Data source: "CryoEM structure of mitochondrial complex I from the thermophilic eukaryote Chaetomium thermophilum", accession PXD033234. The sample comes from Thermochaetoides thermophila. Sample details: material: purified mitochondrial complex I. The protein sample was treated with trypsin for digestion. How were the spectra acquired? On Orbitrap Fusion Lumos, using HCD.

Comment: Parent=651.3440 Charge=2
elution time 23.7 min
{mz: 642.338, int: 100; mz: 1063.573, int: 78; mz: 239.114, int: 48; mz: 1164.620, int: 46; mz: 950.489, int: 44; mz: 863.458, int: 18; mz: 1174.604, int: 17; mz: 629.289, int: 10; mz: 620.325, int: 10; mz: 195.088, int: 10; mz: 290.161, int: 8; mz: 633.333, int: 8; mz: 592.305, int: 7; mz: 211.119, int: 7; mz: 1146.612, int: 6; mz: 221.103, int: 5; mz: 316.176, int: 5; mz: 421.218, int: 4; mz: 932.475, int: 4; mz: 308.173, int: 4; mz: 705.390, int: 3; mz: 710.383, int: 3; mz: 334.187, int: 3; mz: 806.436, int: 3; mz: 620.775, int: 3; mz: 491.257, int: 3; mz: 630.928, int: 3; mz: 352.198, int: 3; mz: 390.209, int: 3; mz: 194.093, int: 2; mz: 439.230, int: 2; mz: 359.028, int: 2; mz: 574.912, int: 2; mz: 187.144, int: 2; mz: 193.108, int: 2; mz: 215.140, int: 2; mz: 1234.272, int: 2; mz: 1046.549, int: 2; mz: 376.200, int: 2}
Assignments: 390.209 is y3 | 491.257 is y4 | 592.305 is y5 | 705.390 is y6 | 806.436 is y7 | 863.458 is y8 | 950.489 is y9 | 1063.573 is y10 | 1164.620 is y11 | 239.114 is b2 | 352.198 is b3 | 439.230 is b4 | 710.383 is b7 | 932.475 is y9-H2O | 1046.549 is y10-NH3 | 1146.612 is y11-H2O | 221.103 is b2-H2O | 334.187 is b3-H2O | 421.218 is b4-H2O | 211.119 is a2 | 642.338 is p-H2O 2+ | 187.144 is internal TL-CO | 215.140 is internal TL
Best hit: HTLSGTITTSQR
Confidence: high, 99%
Modified residues: none
Formula: C53H92N18O20
Calculated monoisotopic mass: 1300.6735 Da
Matched intensity: 82%
Cleavages seen: 9 of 11
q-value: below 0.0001
From protein: Protein YIP (CTHT_0029930, G0S8H8)
Protein positions: 61-72
Measured neutral mass: 1300.673 Da
Order taken from the database: S10-R12